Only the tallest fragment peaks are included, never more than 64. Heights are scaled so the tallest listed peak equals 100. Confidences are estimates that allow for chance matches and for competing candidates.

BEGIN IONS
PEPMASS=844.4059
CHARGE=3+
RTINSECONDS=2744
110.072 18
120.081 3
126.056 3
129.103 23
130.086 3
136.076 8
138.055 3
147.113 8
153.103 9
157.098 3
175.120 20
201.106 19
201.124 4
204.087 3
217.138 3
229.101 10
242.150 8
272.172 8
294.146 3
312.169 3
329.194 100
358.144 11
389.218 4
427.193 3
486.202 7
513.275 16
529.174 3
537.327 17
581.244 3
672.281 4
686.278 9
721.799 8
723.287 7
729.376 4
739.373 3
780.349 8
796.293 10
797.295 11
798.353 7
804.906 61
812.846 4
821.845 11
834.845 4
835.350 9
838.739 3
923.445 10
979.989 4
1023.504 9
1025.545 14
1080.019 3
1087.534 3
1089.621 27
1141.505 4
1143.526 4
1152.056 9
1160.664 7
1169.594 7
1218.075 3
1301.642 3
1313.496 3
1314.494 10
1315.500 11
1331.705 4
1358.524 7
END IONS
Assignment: PMEQSIC[+57.0215]IDC[+57.0215]HAPIGGIDHKPR 0.99
PTMs: carbamidomethylation on C7 and carbamidomethylation on C10
Precursor error: +3.1 ppm
Backbone bonds with an ion: 11 of 21
Organism: Homo sapiens
Neutral mass: 2530.196 Da
Peak assignments: H immonium at 110.07; y1 at 175.12; a2 at 201.11; b2 at 229.10; y2 at 272.17; b3 at 358.14; b4 at 486.20; y4 at 537.33; b11 2+ at 686.28; b12 2+ at 721.80; y13 2+ at 729.38; y16 2+ at 923.45; y17 2+ at 979.99; y18 2+ at 1023.50; y19 2+ at 1087.53; y10 at 1089.62; y20 2+ at 1152.06; y11 at 1160.66

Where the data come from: The biological source of the sample is Homo sapiens. Experimental condition: material: kidney tissue; method: LC-MS/MS, Q Exactive HF. The digest was prepared with trypsin. Tandem mass spectra were obtained by HCD.